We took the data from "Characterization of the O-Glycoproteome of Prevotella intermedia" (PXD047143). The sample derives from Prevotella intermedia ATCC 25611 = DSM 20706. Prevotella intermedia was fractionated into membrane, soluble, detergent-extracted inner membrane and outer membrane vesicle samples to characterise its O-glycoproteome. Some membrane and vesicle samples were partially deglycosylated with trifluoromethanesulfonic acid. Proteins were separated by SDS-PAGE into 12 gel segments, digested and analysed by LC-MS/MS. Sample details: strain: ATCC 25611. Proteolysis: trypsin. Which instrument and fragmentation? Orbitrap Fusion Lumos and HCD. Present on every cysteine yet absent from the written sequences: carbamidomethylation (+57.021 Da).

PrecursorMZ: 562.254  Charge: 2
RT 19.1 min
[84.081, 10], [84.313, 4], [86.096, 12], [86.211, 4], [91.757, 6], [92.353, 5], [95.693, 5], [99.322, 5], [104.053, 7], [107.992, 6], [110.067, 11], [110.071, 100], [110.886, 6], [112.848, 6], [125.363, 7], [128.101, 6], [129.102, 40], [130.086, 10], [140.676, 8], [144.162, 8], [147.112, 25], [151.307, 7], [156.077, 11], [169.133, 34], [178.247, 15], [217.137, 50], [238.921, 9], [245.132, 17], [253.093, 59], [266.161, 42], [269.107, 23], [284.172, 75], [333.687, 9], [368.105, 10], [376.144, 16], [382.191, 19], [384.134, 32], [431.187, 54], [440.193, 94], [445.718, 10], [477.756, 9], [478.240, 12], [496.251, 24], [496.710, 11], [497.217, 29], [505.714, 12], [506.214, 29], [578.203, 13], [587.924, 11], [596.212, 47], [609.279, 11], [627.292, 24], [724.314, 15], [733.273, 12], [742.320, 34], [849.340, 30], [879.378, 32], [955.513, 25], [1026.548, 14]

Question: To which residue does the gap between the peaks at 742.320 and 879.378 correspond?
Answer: The match is histidine (H): gap 137.058, residue mass 137.059.

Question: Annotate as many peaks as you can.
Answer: 147.112 (y1), 284.172 (y2), 496.251 (y4), 627.292 (y5), 742.320 (y6), 879.378 (y7), 440.193 (y7²⁺), 505.714 (y8²⁺), 245.132 (b2), 382.191 (b3), 497.217 (b4), 129.102 (y1-H2O), 130.086 (y1-NH3), 266.161 (y2-H2O), 478.240 (y4-H2O), 609.279 (y5-H2O), 724.314 (y6-H2O), 431.187 (y7-H2O²⁺), 496.710 (y8-H2O²⁺), 217.137 (a2), 253.093 (internal-HD), 269.107 (internal-MH), 384.134 (internal-MHD), 84.081 (Imm-K-NH3), 86.096 (Imm-L/I), 104.053 (Imm-M), 110.071 (Imm-H)

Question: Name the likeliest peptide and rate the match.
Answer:
- IMHDMPDHK: 99%

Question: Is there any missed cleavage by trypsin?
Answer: It has none.

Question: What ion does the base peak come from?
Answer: Identity of m/z 110.071: Imm-H - the immonium ion of histidine.

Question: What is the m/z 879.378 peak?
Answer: That peak, m/z 879.378, is y7: the last 7 residues (HDMPDHK), charge 1+.